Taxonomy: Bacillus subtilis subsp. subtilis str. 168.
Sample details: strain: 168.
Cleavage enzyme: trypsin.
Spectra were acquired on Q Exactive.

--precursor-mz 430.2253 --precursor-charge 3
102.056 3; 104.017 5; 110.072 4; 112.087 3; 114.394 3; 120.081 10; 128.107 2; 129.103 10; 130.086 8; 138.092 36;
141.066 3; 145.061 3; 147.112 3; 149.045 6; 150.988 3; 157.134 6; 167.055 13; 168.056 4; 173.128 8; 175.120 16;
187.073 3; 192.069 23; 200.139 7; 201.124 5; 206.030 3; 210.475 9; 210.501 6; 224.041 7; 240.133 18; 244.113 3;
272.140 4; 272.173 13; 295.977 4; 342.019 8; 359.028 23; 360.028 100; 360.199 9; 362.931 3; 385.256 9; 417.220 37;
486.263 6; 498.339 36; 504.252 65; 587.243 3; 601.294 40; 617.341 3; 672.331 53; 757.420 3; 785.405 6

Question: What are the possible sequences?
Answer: DRTLDALSGGQR (prob. 99%)

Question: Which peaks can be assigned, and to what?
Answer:
  112.087 immonium R-NH3
  175.120 y1
  244.113 y5-NH3++
  272.140 b2
  360.199 y3
  417.220 y4
  486.263 b4
  504.252 y5
  601.294 b5
  617.341 y6
  672.331 b6
  757.420 a7
  785.405 b7

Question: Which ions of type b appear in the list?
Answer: b2, b4, b5, b6 and b7.

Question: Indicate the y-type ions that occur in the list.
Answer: y1, y3, y4, y5 and y6.

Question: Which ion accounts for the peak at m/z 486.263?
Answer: The ion b4 accounts for m/z 486.263: the first 4 residues (DRTL), charge 1+.

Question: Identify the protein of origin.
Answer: Fe(3+)-citrate import ATP-binding protein YfmF (yfmF, O34510), residues 134 to 145.